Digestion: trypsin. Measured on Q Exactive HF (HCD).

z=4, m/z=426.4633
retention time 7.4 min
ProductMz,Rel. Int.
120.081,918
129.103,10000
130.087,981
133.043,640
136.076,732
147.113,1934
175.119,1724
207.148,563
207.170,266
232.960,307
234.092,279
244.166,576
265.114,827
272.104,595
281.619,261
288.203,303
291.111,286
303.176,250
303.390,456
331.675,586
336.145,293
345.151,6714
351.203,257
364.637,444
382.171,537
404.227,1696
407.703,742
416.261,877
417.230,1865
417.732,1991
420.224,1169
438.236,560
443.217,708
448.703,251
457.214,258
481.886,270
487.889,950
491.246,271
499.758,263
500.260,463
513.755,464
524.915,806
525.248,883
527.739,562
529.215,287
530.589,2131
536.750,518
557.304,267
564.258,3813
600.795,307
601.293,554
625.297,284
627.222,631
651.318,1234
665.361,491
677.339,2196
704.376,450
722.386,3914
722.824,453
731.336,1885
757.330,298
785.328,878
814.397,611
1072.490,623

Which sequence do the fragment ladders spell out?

A precursor at m/z 426.4633 with charge 4+ means a neutral mass of 1701.824 Da.

Take water plus a proton (19.018) as the start and read the y series from the C-terminus:
y1 175.119: +156.101 = R
y2 303.176: +128.057 = Q
y3 404.227: +101.051 = T
y4 564.258: +160.031 = C(+57.02)
y5 677.339: +113.081 = L/I
y6 814.397: +137.058 = H
y8 1072.490: +258.093 = a mass that would fit E + E
Step from the final y ion to the whole peptide (MH+): 630.34 = an unread stretch

Result: <630.34><258.093>HLC(+57.02)TQR, incomplete where a mass is shown. L is written for L/I.

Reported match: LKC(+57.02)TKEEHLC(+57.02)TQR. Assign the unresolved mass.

630.34 = LKC(+57.02)TK (calculated 630.352)
258.093 = EE (calculated 258.085)
Total: 1701.829 Da calculated, 1701.824 Da from the precursor.

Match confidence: very high
Fragment ions: 175.119 is y1; 303.176 is y2; 404.227 is y3; 564.258 is y4; 677.339 is y5; 814.397 is y6; 407.703 is y6²⁺; 1072.490 is y8; 536.750 is y8²⁺; 600.795 is y9²⁺; 651.318 is y10²⁺; 731.336 is y11²⁺; 487.889 is y11³⁺; 530.589 is y12³⁺; 513.755 is b8²⁺; 527.739 is y8-H2O²⁺; 722.824 is y11-NH3²⁺; 133.043 is imm. C(cam)